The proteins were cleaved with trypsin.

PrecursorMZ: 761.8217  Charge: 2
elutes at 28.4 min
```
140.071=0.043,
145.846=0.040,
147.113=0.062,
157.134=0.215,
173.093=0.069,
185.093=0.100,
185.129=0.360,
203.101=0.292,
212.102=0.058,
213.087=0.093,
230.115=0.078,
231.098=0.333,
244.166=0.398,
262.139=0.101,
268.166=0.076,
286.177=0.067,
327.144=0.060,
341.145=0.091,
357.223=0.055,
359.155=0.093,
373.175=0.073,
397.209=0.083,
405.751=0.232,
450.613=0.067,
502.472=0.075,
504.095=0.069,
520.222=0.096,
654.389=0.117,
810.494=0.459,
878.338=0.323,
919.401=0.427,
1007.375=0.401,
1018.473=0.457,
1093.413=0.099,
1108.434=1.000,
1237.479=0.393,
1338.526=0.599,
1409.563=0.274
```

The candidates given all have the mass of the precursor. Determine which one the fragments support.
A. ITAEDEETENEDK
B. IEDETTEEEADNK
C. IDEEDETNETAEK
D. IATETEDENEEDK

IATETEDENEEDK, candidate D. Counting the matched b and y ions gives 6 for A, 2 for B, 2 for C and 11 for D.

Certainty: 0.99
Fragment matches: 147.113: y_1, 262.139: y_2, 520.222: y_4, 878.338: y_7, 1007.375: y_8, 1108.434: y_9, 1237.479: y_10, 1338.526: y_11, 1409.563: y_12, 185.129: b_2, 286.177: b_3, 373.175: y_3-H2O, 268.166: b_3-H2O, 397.209: b_4-H2O, 157.134: a_2, 173.093: AT internal, 213.087: TE-H2O internal, 231.098: TE internal